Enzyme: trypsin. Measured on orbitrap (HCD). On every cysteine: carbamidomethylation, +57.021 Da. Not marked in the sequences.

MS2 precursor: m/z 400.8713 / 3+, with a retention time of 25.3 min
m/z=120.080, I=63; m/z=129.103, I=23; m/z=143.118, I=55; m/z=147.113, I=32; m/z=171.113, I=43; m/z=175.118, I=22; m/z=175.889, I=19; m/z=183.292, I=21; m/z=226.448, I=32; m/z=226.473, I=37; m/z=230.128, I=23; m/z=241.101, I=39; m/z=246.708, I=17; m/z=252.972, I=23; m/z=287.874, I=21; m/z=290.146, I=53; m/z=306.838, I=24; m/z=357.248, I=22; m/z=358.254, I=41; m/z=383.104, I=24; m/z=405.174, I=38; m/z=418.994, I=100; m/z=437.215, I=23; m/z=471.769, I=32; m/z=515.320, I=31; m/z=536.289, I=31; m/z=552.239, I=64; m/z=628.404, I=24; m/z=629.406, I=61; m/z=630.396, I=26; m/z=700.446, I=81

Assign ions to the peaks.
552.239: y4; 120.080: F immonium; 143.118: a2; 290.146: y2; 171.113: b2; 405.174: y3; 536.289: b5; 437.215: b4; 175.118: y1

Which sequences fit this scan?
LGHEVLFDDR - firm, 99%

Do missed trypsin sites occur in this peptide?
Count: 0.

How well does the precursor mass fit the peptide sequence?
Referenced to the computed m/z of 400.8718, the error is -1.2 ppm.

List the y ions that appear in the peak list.
y1, y2, y3 and y4.

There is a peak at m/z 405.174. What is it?
What appears at m/z 405.174 is y3, namely the last 3 residues (DDR), charge 1+.